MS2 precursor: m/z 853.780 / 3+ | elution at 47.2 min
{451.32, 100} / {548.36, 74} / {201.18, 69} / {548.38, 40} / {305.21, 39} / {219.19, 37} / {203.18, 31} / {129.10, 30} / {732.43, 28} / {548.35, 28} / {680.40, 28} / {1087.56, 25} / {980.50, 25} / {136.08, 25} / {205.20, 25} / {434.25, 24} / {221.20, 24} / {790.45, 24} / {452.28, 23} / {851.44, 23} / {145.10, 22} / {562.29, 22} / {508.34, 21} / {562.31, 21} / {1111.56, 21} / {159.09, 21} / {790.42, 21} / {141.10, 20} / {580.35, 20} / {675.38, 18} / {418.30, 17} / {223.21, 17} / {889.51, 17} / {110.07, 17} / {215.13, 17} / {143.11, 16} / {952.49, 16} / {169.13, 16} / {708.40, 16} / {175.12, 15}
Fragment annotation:
451.32 → y1 +K[iTRAQ8plex]
548.36 → y2 +P
790.42 → y11^2
452.28 → b1 +[iTRAQ8plex]-F
680.40 → b3 +LD
851.44 → b5 +GN
980.50 → b6 +E
1111.56 → b7 +M
Plausible peptides:
  [iTRAQ8plex]-FLDGNEMTLADC[Carbamidomethyl]NLLPK[iTRAQ8plex] (90%)
Mods: an iTRAQ 8-plex tag on the N-terminus, carbamidomethylation on C12 and an iTRAQ 8-plex tag on K17; Calculated monoisotopic mass: 2558.3334 Da; Intensity explained: 29%; Cleavages seen: 7 of 16; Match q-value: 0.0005; Taxon: Felis catus; Order taken from the database: L2-D3, G4-N5, T8-L15

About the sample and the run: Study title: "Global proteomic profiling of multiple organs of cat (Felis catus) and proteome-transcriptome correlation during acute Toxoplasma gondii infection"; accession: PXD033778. The sample was prepared from Felis catus. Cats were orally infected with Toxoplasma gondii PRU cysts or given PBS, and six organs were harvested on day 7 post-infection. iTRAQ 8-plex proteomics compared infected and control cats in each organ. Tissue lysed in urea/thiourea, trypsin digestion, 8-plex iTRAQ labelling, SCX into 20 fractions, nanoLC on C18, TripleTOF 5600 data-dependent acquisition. The sample: time: 7 days post-infection. Protein cleavage by trypsin. Spectrometer: TripleTOF 5600.